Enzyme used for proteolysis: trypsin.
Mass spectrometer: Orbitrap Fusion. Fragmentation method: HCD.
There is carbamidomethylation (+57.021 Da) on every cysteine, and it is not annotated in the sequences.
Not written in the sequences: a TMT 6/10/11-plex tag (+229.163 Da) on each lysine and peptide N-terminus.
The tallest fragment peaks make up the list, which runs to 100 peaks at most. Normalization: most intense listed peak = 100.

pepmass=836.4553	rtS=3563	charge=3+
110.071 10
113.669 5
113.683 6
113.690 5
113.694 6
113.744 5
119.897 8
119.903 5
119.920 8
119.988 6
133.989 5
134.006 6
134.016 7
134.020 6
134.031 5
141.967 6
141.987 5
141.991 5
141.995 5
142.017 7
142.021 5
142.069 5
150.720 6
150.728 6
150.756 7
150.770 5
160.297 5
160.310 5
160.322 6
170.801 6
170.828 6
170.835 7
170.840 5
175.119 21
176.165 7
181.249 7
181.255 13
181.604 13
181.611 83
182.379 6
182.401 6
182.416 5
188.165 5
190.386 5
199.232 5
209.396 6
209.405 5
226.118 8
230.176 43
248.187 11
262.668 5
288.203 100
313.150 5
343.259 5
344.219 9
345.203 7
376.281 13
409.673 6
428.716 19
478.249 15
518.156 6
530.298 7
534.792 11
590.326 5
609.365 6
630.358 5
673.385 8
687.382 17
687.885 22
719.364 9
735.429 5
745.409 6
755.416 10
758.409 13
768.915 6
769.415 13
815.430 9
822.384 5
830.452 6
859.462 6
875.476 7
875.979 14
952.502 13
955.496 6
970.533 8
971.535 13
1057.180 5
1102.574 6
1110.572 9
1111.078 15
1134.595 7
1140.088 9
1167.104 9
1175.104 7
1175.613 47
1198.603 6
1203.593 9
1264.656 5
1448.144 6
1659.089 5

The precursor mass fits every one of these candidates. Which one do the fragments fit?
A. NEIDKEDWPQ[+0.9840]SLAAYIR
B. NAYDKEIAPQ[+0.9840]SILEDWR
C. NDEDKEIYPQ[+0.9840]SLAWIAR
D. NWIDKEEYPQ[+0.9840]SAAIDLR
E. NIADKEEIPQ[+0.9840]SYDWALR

D - NWIDKEEYPQ[+0.9840]SAAIDLR. How many b and y ions does each candidate match? 5 for A, 4 for B, 3 for C, 13 for D and 5 for E.

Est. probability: 85%
Also possible: NWIDKEEYPQSAAIDLR isolated at M+1, probability 5%
Annotation (top candidate): 175.119 y1, 288.203 y2, 344.219 b1, 530.298 b2, 687.382 b7(2+), 687.885 b7(2+) iso1, 745.409 y7, 758.409 b4, 768.915 b8(2+), 830.452 parent-18(3+), 875.476 y13(2+), 875.979 y13(2+) iso1, 952.502 b12-17(2+), 971.535 y9, 1110.572 b15(2+), 1111.078 b15(2+) iso1, 1134.595 y10, 1167.104 b16(2+)